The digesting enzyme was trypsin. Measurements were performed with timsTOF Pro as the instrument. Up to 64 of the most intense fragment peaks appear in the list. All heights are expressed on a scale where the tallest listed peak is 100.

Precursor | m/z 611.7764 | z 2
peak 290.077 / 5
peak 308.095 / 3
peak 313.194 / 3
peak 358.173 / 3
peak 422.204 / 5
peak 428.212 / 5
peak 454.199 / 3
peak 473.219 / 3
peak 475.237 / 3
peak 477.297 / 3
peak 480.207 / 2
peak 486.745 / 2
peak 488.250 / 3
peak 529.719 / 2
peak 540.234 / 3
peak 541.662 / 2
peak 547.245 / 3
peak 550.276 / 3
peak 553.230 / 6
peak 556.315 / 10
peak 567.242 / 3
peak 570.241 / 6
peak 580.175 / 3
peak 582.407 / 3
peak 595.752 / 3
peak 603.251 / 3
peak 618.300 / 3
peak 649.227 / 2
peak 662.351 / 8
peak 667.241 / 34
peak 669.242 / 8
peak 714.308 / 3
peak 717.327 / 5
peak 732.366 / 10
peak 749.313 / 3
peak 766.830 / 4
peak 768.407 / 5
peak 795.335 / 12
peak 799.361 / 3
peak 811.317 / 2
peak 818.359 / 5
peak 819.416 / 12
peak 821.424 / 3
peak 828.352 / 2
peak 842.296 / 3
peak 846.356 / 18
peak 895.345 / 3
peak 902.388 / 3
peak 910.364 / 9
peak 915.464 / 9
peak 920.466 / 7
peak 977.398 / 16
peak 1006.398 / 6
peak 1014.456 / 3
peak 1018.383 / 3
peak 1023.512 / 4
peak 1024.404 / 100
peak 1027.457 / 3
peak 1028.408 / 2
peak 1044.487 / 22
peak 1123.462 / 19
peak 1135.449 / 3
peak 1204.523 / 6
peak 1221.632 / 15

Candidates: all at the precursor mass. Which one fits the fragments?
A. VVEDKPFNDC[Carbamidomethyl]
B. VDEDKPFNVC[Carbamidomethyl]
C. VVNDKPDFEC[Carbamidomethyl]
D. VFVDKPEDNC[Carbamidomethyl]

C: VVNDKPDFEC[Carbamidomethyl]. Matched b and y ion counts: 4 for A, 3 for B, 10 for C and 2 for D.

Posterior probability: 0.99
Assignments: {"308.095": "y2", "667.241": "y5", "795.335": "y6", "910.364": "y7", "1024.404": "y8", "1123.462": "y9", "428.212": "b4", "556.315": "b5", "915.464": "b8", "1044.487": "b9", "290.077": "y2-H2O", "649.227": "y5-H2O", "1006.398": "y8-H2O", "553.230": "y9-H2O++", "1027.457": "b9-NH3", "603.251": "precursor-NH3++", "358.173": "int. NDK", "488.250": "int. KPDF"}